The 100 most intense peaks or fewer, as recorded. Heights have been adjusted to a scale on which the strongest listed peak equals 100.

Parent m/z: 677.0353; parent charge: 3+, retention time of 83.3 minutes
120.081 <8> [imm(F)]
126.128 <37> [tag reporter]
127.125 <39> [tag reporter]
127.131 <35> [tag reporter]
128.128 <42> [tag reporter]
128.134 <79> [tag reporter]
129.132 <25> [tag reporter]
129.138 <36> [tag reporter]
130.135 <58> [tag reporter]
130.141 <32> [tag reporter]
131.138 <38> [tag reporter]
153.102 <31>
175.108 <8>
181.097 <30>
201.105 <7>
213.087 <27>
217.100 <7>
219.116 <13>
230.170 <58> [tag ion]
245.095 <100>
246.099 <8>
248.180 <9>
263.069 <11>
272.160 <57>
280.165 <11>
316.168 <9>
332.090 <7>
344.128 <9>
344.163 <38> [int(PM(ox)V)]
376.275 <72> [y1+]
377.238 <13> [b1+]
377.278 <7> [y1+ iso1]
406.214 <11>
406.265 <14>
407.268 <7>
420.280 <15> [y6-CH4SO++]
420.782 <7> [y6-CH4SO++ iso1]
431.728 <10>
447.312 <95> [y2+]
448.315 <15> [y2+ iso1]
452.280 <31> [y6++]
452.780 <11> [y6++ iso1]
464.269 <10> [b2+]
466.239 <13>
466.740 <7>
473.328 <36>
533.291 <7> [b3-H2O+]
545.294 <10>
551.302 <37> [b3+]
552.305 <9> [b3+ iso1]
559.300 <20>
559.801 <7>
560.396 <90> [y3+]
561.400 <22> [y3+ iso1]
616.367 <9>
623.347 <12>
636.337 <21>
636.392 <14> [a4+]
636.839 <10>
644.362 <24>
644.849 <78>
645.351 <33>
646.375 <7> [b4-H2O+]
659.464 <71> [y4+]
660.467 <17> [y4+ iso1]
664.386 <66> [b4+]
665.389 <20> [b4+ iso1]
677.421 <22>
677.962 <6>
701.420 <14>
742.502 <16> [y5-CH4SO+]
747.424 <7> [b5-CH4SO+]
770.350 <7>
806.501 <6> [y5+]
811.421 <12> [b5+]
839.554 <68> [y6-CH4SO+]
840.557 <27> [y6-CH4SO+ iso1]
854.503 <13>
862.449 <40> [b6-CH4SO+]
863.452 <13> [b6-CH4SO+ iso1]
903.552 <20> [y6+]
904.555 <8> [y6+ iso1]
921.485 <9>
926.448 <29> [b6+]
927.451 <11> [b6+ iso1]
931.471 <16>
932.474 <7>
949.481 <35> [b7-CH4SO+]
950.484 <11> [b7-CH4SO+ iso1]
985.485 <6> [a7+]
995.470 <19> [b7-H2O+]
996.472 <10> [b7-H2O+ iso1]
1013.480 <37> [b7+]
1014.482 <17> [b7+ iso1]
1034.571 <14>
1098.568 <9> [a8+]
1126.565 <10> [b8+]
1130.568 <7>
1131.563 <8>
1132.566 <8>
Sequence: (tmt)-FSSLM(ox)DSIPM(ox)VLAK(tmt) - 0.99
Modified residues: a TMT 6/10/11-plex tag on the N-terminus, oxidation on M5, oxidation on M10 and a TMT 6/10/11-plex tag on K14 | Calculated mass: 2028.1041 Da | Error: -9.9 ppm | Matched intensity: 66% | Cleavages seen: 13 of 13 | From protein: Nebulin (NEB, F6U1P4) | Species: Equus caballus | Observed mass: 2028.084 Da | Order taken from the database: none

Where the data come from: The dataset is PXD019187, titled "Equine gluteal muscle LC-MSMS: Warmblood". The origin of the sample is Equus caballus. Experimental condition: strain: Warmblood; material: gluteus medius muscle; mixed groups: myofibrillar myopathy and control horses in one TMT10 set; extract: RIPA buffer protein extract, tryptic peptides. The protease here was trypsin. Instrument: Q Exactive HF.